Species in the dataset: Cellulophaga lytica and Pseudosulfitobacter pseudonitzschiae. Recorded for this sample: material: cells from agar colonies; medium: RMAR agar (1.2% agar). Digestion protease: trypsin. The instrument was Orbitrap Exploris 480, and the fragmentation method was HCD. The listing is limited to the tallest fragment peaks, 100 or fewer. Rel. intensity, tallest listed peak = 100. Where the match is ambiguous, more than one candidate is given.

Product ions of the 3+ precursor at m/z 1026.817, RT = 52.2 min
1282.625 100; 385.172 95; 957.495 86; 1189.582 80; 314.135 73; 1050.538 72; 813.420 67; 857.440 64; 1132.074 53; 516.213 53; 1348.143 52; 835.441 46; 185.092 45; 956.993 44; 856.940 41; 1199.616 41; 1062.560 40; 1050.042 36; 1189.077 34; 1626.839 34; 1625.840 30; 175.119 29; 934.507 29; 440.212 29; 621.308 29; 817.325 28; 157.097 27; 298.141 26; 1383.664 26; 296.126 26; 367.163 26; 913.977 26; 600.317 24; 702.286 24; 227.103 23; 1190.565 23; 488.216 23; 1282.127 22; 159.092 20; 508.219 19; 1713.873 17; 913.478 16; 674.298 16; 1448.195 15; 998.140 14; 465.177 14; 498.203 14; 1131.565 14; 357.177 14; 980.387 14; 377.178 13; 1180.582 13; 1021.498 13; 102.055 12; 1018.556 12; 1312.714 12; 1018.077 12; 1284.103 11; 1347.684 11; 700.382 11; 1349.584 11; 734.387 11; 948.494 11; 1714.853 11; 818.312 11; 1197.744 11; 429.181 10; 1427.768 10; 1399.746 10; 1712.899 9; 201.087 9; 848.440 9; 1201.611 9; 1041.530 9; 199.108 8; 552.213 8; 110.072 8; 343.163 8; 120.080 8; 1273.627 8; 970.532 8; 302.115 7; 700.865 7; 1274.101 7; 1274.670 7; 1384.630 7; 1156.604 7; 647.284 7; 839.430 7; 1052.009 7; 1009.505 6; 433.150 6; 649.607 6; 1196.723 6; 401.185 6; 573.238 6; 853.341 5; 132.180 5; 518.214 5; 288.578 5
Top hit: SPEAMWDYWSLSPESLHQVTILMSDR
Estimated confidence: confident, 99%
Competing matches: none close
Chemical formula: C137H204N34O43S2; Calculated monoisotopic mass: 3077.4263 Da; Matched intensity: 73%; Bond coverage: 22 of 25; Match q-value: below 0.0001; Species: Cellulophaga lytica; Order not fixed by the main ion series: S1-P2, P13-E14, S24-D25
Annotation:
175.12 → y1
377.18 → y3
508.22 → y4
621.31 → y5
734.39 → y6
835.44 → y7
934.51 → y8
1062.56 → y9
1199.62 → y10
600.32 → y10^2+
1312.71 → y11
1399.75 → y12
700.38 → y12^2+
1625.84 → y14
813.42 → y14^2+
856.94 → y15^2+
913.48 → y16^2+
956.99 → y17^2+
1050.04 → y18^2+
1131.57 → y19^2+
1189.08 → y20^2+
1282.13 → y21^2+
185.09 → b2
314.14 → b3
385.17 → b4
516.21 → b5
702.29 → b6
817.33 → b7
980.39 → b8
948.49 → y17-17^2+
1041.53 → y18-17^2+
1180.58 → y20-17^2+
1273.63 → y21-17^2+
296.13 → b3-18
367.16 → b4-18
498.20 → b5-18
157.10 → a2
357.18 → a4
488.22 → a5
674.30 → a6
199.11 → int PE-28
201.09 → int EA
227.10 → int PE
298.14 → int PEA
302.12 → int WD
429.18 → int PEAM
465.18 → int WDY
552.21 → int DYWS
102.06 → Imm-E
110.07 → Imm-H
159.09 → Imm-W
857.44 → y15^2+ iso1
913.98 → y16^2+ iso1
957.50 → y17^2+ iso1
1050.54 → y18^2+ iso1
1189.58 → y20^2+ iso1
1626.84 → y14 iso1